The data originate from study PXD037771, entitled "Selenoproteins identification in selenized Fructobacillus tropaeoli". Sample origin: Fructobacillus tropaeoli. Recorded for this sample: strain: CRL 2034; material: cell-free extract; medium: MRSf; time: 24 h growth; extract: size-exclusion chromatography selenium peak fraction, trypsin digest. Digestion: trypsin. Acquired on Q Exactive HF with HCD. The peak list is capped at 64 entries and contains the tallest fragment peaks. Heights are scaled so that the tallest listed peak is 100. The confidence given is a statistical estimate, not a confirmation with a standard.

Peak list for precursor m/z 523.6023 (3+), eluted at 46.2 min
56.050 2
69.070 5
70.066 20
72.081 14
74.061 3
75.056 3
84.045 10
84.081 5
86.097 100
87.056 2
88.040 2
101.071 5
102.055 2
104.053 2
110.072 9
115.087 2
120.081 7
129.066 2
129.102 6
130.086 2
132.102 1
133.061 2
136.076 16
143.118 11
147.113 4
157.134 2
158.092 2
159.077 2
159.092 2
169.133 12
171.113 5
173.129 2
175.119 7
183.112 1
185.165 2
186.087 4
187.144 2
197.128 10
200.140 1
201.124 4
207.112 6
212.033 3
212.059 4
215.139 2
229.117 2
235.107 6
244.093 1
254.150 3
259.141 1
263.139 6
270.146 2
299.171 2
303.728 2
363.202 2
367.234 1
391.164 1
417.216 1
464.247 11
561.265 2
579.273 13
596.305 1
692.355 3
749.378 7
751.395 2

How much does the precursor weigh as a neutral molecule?
The calculation (m/z − 1.00728) × 3 returns 1567.785 Da.

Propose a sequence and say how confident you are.
YASSLGQIGIDTSTR
Probability: 99%

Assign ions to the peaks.
immonium T: 74.061
immonium Q-NH3: 84.045
immonium L/I: 86.097
immonium D: 88.040
immonium Q: 101.071
immonium Y: 136.076
internal-LG-CO: 143.118
y(1)-NH3: 158.092
internal-AS: 159.077
internal-LG: 171.113
internal-SL-CO: 173.129
y(1): 175.119
internal-SL-H2O: 183.112
internal-GQ: 186.087
internal-SL: 201.124
a(2): 207.112
internal-ID: 229.117
b(2): 235.107
y(2)-NH3: 259.141
internal-LGQ: 299.171
y(3): 363.202
b(4)-H2O: 391.164
y(4): 464.247
b(6)-H2O: 561.265
b(6): 579.273
y(6): 692.355
y(7): 749.378

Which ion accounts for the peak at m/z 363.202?
Identity of m/z 363.202: y(3) - the last 3 residues (STR), charge 1+.

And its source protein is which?
Ribonuclease R (rnr, A0ABN9YU02), residues 595 to 609.

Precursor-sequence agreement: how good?
Calculation gives m/z 523.6020, hence an error of +0.6 ppm.